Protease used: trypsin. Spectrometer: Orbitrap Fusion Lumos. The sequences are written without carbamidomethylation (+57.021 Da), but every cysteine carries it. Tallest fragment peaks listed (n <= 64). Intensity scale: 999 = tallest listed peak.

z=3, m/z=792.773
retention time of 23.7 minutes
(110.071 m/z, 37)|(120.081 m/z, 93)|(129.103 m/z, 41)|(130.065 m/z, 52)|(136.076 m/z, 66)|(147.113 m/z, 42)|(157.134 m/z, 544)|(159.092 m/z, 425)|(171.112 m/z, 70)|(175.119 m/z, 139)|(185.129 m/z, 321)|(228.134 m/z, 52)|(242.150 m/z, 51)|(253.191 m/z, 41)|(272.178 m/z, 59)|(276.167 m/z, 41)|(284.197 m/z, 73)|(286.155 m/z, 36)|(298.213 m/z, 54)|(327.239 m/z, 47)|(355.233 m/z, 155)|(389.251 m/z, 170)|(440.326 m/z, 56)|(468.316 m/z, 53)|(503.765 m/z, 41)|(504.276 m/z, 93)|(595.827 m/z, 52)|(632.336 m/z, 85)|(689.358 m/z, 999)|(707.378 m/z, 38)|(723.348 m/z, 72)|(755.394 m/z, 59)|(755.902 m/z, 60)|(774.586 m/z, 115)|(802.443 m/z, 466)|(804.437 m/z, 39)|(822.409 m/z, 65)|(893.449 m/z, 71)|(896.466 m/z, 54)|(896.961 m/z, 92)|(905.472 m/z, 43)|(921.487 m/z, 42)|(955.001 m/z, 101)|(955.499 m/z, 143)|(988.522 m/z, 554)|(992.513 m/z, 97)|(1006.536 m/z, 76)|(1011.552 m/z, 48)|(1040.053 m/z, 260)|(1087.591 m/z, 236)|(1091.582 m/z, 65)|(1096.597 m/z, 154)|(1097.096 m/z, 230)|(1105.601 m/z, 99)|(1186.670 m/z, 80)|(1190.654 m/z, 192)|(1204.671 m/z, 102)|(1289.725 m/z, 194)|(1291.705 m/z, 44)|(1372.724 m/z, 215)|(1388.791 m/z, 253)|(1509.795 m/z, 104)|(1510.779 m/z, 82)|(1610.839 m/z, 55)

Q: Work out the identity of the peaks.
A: immonium H = 110.071; a2 = 157.134; immonium W = 159.092; internal IG = 171.112; y1 = 175.119; b2 = 185.129; internal VQ = 228.134; y2 = 276.167; internal IIG = 284.197; internal VW = 286.155; b3 = 298.213; a4 = 327.239; b4 = 355.233; y3 = 389.251; a5 = 440.326; b5 = 468.316; y4 = 504.276; b12^2+ = 595.827; y5 = 632.336; y6 = 689.358; y13^2+ = 755.394; y13^2+ isotope = 755.902; y7 = 802.443; y16-H2O^2+ = 896.466; y16-NH3^2+ = 896.961; y16^2+ = 905.472; y17^2+ = 955.001; y17^2+ isotope = 955.499; y8 = 988.522; y18^2+ = 1011.552; y19^2+ = 1040.053; y9 = 1087.591; y20^2+ = 1096.597; y20^2+ isotope = 1097.096; y10 = 1186.670; b12 = 1190.654; b13 = 1289.725; y12 = 1372.724; b14 = 1388.791; y13 = 1509.795; y14 = 1610.839

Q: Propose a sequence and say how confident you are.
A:
* AIIGLVQATHGEVVWLGQDLTR [99%]

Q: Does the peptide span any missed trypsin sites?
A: No missed sites.